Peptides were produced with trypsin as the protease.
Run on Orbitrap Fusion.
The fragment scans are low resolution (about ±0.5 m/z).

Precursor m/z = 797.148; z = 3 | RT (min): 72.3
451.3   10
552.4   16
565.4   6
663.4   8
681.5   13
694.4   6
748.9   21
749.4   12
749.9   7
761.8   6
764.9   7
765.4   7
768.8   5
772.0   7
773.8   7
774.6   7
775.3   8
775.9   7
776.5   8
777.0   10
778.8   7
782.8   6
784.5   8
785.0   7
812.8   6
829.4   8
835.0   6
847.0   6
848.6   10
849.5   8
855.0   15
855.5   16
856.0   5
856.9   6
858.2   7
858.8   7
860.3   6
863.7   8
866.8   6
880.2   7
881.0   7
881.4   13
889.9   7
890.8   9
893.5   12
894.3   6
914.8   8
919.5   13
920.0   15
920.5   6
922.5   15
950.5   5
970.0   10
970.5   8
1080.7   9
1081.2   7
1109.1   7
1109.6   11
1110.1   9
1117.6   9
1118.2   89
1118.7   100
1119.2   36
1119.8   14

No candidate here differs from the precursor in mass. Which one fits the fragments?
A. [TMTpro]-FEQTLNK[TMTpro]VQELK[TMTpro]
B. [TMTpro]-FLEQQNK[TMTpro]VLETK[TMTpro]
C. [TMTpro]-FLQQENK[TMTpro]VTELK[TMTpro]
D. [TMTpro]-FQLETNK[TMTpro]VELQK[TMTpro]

B
Matched b and y ions per candidate: 5 for A, 14 for B, 9 for C and 7 for D.

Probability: 99%
Peak labels: 451.3 = y1, 552.4 = y2, 565.4 = b2, 663.4 = y6(2+) or y3-H2O, 681.5 = y3, 694.4 = b3, 748.9 = b7(2+), 784.5 = y8(2+), 848.6 = y9(2+), 855.0 = b9(2+), 893.5 = y5, 894.3 = y5 13C, 920.0 = b10(2+), 950.5 = b5, 970.5 = b11(2+)